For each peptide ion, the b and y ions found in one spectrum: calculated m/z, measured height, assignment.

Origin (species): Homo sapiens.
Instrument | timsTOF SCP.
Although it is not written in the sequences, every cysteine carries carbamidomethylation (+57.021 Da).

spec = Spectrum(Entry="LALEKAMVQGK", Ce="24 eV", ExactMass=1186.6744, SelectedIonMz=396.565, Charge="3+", ions=[(502.284, 496, "y9 2+"), (492.781, 824, "b9 2+"), (445.742, 839, "y8 2+"), (428.752, 846, "b8 2+"), (427.255, 66, "b4"), (379.217, 999, "b7 2+")])

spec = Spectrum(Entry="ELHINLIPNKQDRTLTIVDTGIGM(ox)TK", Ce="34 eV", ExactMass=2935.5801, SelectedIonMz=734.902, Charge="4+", ions=[(1052.557, 557, "y19 2+"), (1050.550, 397, "y10"), (1050.102, 685, "b18 2+"), (1000.568, 435, "b17 2+"), (947.009, 64, "y17 2+"), (944.026, 570, "b16 2+"), (937.466, 512, "y9"), (838.398, 186, "y8"), (833.488, 423, "b7"), (818.932, 410, "y15 2+"), (786.436, 448, "b13 2+"), (761.419, 999, "y14 2+"), (723.371, 833, "y7"), (720.404, 589, "b6"), (622.323, 359, "y6"), (607.320, 365, "b5"), (576.302, 602, "y11 2+"), (565.301, 243, "y5"), (525.779, 730, "y10 2+"), (493.277, 993, "b4"), (452.217, 704, "y4"), (380.193, 647, "b3"), (360.706, 672, "b6 2+")])

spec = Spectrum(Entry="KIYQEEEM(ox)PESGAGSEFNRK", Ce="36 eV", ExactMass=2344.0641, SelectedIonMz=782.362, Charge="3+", ions=[(1067.471, 64, "b8"), (1052.512, 621, "y10"), (965.480, 435, "y9"), (920.436, 385, "b7"), (908.458, 564, "y8"), (906.889, 635, "y16 2+"), (842.368, 350, "y15 2+"), (837.421, 500, "y7"), (826.859, 999, "b15 2+"), (783.343, 657, "b14 2+"), (780.400, 271, "y6"), (693.368, 378, "y5"), (662.351, 578, "b5"), (639.807, 906, "y12 2+"), (454.733, 500, "y8 2+"), (419.214, 885, "y7 2+"), (405.250, 720, "b3")])

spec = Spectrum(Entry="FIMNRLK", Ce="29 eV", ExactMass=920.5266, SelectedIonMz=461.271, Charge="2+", ions=[(775.428, 90, "b6"), (774.465, 208, "y6"), (662.344, 87, "b5"), (661.381, 999, "y5"), (530.341, 513, "y4"), (416.298, 157, "y3"), (392.200, 168, "b3"), (261.160, 123, "b2"), (260.197, 74, "y2")])

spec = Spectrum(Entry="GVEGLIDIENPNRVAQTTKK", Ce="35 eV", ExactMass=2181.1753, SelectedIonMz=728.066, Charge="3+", ions=[(1142.664, 208, "y10"), (1013.550, 473, "y18 2+"), (949.029, 361, "y17 2+"), (926.483, 94, "b9"), (920.518, 226, "y16 2+"), (863.976, 861, "y15 2+"), (807.434, 999, "y14 2+"), (797.440, 169, "b8"), (789.418, 79, "b15 2+"), (749.920, 442, "y13 2+"), (693.378, 403, "y12 2+"), (684.356, 103, "b7"), (676.399, 125, "y6"), (628.857, 315, "y11 2+"), (605.362, 20, "y5"), (571.836, 311, "y10 2+"), (569.329, 272, "b6"), (477.303, 182, "y4"), (456.245, 515, "b5"), (376.255, 70, "y3"), (343.161, 331, "b4"), (286.140, 217, "b3"), (275.208, 131, "y2")])

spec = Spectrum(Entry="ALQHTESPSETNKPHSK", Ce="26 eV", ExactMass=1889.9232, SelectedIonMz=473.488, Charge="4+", ions=[(811.442, 287, "y7"), (710.394, 934, "y6"), (680.336, 295, "b6"), (514.262, 999, "y9 2+"), (468.257, 720, "y4"), (371.204, 516, "y3")])

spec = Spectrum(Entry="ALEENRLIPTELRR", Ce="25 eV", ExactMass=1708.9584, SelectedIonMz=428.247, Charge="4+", ions=[(884.531, 450, "y7"), (771.447, 885, "y6"), (713.358, 400, "b6"), (674.394, 571, "y5"), (573.347, 457, "y4"), (442.769, 778, "y7 2+"), (386.227, 920, "y6 2+"), (222.656, 999, "y3 2+")])

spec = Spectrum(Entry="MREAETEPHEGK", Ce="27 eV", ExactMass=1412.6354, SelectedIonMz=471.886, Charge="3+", ions=[(1126.501, 617, "y10"), (944.414, 274, "b8"), (926.421, 146, "y8"), (847.361, 471, "b7"), (797.379, 426, "y7"), (718.319, 490, "b6"), (696.331, 382, "y6"), (634.272, 439, "b11 2+"), (617.271, 598, "b5"), (567.289, 999, "y5"), (488.229, 490, "b4"), (470.236, 993, "y4"), (333.177, 439, "y3"), (288.149, 656, "b2"), (235.622, 776, "y4 2+")])

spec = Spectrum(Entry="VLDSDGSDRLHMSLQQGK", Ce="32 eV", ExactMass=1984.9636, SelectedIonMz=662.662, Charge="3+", ions=[(945.427, 359, "b9"), (943.955, 233, "y17 2+"), (887.413, 999, "y16 2+"), (829.899, 606, "y15 2+"), (827.896, 259, "b15 2+"), (791.408, 393, "y7"), (789.326, 174, "b8"), (786.383, 305, "y14 2+"), (728.870, 433, "y13 2+"), (660.367, 171, "y6"), (599.330, 248, "y10 2+"), (598.289, 370, "b11 2+"), (587.267, 399, "b6"), (573.336, 230, "y5"), (530.246, 290, "b5"), (460.251, 105, "y4"), (415.219, 407, "b4"), (332.193, 427, "y3"), (328.187, 353, "b3")])

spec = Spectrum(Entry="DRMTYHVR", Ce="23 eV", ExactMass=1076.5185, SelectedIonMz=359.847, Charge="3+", ions=[(804.346, 270, "b6"), (667.287, 359, "b5"), (574.310, 460, "y4"), (504.223, 326, "b4"), (481.753, 578, "y7 2+"), (411.246, 556, "y3"), (403.176, 342, "b3"), (287.658, 999, "y4 2+"), (274.187, 449, "y2"), (272.135, 421, "b2")])

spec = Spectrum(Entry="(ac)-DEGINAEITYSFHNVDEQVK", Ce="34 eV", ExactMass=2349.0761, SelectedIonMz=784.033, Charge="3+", ions=[(1003.995, 355, "y17 2+"), (947.453, 999, "y16 2+"), (890.431, 161, "y15 2+"), (831.421, 330, "y7"), (771.316, 242, "b7"), (733.849, 423, "y12 2+"), (457.193, 327, "b4"), (344.109, 503, "b3")])

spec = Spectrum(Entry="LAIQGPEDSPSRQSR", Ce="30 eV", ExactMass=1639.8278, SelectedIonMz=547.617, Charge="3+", ions=[(1061.497, 75, "y9"), (817.427, 114, "y7"), (764.379, 240, "y14 2+"), (730.395, 115, "y6"), (728.861, 190, "y13 2+"), (672.319, 213, "y12 2+"), (633.343, 121, "y5"), (608.289, 999, "y11 2+"), (579.779, 163, "y10 2+"), (546.311, 73, "y4"), (466.731, 176, "y8 2+"), (426.271, 128, "b4"), (409.217, 203, "y7 2+"), (390.210, 147, "y3"), (365.701, 196, "y6 2+"), (262.151, 128, "y2")])